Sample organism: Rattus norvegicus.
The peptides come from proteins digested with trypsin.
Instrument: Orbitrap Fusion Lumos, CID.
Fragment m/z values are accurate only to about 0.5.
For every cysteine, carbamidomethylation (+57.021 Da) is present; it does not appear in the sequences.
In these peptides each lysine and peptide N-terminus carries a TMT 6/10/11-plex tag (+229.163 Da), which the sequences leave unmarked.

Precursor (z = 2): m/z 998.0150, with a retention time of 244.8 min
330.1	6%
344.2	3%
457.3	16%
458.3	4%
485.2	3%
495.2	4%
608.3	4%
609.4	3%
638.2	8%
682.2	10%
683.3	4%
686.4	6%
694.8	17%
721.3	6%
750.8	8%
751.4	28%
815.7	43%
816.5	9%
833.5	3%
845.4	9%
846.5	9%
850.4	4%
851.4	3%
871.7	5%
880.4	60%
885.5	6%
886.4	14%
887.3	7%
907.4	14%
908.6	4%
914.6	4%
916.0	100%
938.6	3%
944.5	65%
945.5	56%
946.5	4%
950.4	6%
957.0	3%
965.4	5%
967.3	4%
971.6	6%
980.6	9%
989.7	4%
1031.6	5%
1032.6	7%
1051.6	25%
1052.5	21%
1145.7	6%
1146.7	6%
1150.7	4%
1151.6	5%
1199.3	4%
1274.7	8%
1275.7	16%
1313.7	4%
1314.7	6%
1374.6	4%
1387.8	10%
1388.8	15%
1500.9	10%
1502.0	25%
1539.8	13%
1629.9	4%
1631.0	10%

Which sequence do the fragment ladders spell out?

Neutral precursor mass: 1994.015 Da, from m/z 998.0150 at charge 2+.

y ions: C-terminus first, starting mass water plus a proton (19.018):
y 495.2: +476.2 = an open gap
y 608.3: +113.1 = L/I
y 721.3: +113.0 = L/I
y 850.4: +129.1 = E
y 1051.6: +201.2 = a mass that would fit N + S
y 1150.7: +99.1 = V
y 1313.7: +163.0 = Y
From the final y ion to the whole peptide (MH+): 681.3 = an open gap

Start at 1.007 (a proton) and follow the b series from the N-terminus:
b1 344.2: +343.2 = N with the terminal +229.16
b2 457.3: +113.1 = L/I
b4 682.2: +224.9 = a mass that would fit P + Q
b5 845.4: +163.2 = Y
b6 944.5: +99.1 = V
b7 1031.6: +87.1 = S
b8 1145.7: +114.1 = N
b9 1274.7: +129.0 = E
b10 1387.8: +113.1 = L/I
b11 1500.9: +113.1 = L/I
b12 1629.9: +129.0 = E
Remainder from the last b ion to MH+ minus water: 347.1 = an open gap

That gives NL<224.9>YVSNELLE<347.1>; these steps do not settle the rest. L stands for leucine or isoleucine, which have the same mass.

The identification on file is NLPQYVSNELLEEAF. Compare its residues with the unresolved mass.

- PQ: calculated 225.111, observed 224.9
- EAF: calculated 347.148, observed 347.1
Total: 1994.020 Da calculated, 1994.015 Da from the precursor.

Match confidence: secure
Identified fragments:
m/z 495.2: y4
m/z 608.3: y5
m/z 721.3: y6
m/z 850.4: y7
m/z 1051.6: y9
m/z 1150.7: y10
m/z 1313.7: y11
m/z 344.2: b1
m/z 457.3: b2
m/z 682.2: b4
m/z 845.4: b5
m/z 944.5: b6
m/z 1031.6: b7
m/z 1145.7: b8
m/z 1274.7: b9
m/z 1387.8: b10
m/z 1500.9: b11
m/z 1629.9: b12
m/z 458.3: b2 isotope
m/z 683.3: b4 isotope